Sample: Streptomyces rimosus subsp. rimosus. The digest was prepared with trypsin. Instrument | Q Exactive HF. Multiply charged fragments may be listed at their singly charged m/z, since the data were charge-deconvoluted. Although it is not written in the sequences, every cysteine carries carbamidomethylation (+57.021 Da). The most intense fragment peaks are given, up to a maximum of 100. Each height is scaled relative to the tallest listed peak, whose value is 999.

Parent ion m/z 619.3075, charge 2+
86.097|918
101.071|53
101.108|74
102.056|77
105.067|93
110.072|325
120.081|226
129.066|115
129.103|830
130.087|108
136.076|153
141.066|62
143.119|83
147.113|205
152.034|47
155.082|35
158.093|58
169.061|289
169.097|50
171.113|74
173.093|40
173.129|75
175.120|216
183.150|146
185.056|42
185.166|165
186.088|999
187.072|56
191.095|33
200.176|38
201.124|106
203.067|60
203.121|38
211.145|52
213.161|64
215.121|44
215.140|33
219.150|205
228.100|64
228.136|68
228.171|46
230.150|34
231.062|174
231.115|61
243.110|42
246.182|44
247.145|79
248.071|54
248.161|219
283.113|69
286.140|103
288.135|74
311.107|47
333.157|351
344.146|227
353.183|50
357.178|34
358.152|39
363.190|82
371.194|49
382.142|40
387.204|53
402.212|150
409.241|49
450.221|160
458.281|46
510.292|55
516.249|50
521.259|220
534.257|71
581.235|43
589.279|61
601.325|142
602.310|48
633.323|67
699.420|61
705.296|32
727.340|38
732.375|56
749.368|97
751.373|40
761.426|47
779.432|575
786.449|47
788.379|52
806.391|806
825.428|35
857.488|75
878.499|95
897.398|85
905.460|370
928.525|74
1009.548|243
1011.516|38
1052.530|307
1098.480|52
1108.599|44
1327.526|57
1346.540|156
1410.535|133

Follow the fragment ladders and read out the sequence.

The precursor is at m/z 619.3075, its charge is 2+, and its neutral mass is 1236.600 Da.

y ladder (C-terminus first), start = water + proton (19.018):
y1 147.113: +128.095 = K
y2 248.161: +101.048 = T
y3 363.190: +115.029 = D
y4 450.221: +87.031 = S
y5 521.259: +71.038 = A
y7 749.368: +228.109 = possibly D + L/I, or E + V, or M + P
y8 806.391: +57.023 = G
y9 905.460: +99.069 = V
y10 1052.530: +147.070 = F
From: last y ion; to: whole peptide (MH+); difference: 185.08 = possibly A + N, or G + Q

b ions read from the N-terminal end; the starting point is a proton (1.007):
b2 186.088: +185.081 = possibly A + N, or G + Q
b3 333.157: +147.069 = F

Together the steps give {185.081}FVG{228.109}ASDTK, with each open stretch written as its mass.

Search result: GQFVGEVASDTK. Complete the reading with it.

185.081: GQ, 185.080 by calculation
228.109: EV, 228.111 by calculation
Whole peptide: calculated 1236.599 Da, measured 1236.600.

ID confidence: very strong
Fragment matches: 101.071 imm. Q; 101.108 imm. K; 102.056 imm. E; 120.081 imm. F; 129.103 y1-H2O; 130.087 y1-NH3; 147.113 y1; 158.093 a2; 169.061 b2-NH3; 186.088 b2; 230.150 y2-H2O; 248.161 y2; 286.140 internal-VGE; 333.157 b3; 357.178 internal-GEVA; 363.190 y3; 450.221 y4; 521.259 y5; 749.368 y7; 806.391 y8; 905.460 y9; 1052.530 y10